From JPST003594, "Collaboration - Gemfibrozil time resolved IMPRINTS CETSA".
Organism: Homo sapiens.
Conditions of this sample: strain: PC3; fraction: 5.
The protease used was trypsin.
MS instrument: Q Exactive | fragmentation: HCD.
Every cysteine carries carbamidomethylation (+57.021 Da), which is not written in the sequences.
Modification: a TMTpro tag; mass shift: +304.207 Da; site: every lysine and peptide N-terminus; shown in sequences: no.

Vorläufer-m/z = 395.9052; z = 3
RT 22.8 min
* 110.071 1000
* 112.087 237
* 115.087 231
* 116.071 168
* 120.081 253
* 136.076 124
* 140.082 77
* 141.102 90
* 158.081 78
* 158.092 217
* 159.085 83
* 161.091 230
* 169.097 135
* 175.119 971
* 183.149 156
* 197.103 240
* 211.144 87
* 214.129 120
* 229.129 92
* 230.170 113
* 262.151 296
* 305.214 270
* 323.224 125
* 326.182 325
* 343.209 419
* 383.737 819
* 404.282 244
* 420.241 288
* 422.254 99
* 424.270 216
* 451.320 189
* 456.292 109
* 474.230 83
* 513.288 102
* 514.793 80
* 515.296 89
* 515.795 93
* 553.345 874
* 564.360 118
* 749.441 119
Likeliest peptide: DGRPLPAR
ID confidence: very high
Lower-ranked matches: none
Molecular formula: C45[13C]7H89N15[15N]2O14; Mass error: -1.1 ppm; Bonds covered: 5 of 7; Protein: Lysosomal cobalamin transport escort protein LMBD1 (LMBRD1, Q9NUN5); Location: 257-264; Organism: Homo sapiens; Residues the ladder does not order: G2-R3, P6-A7
Fragment matches: 175.119 = y1+ | 553.345 = y5+ | 383.737 = y7++ | 343.209 = y3+ | 326.182 = y3-NH3+ | 420.241 = b1+ | 305.214 = intact tag | 112.087 = immonium R-NH3 | 158.092 = y1-NH3+ | 424.270 = int. GRPL | 183.149 = int. PL-CO | 169.097 = int. PA | 214.129 = int. GR | 749.441 = y7-NH3+ | 456.292 = y4+ | 422.254 = b5++ | 229.129 = y2-NH3+ | 141.102 = int. PA-CO | 211.144 = int. PL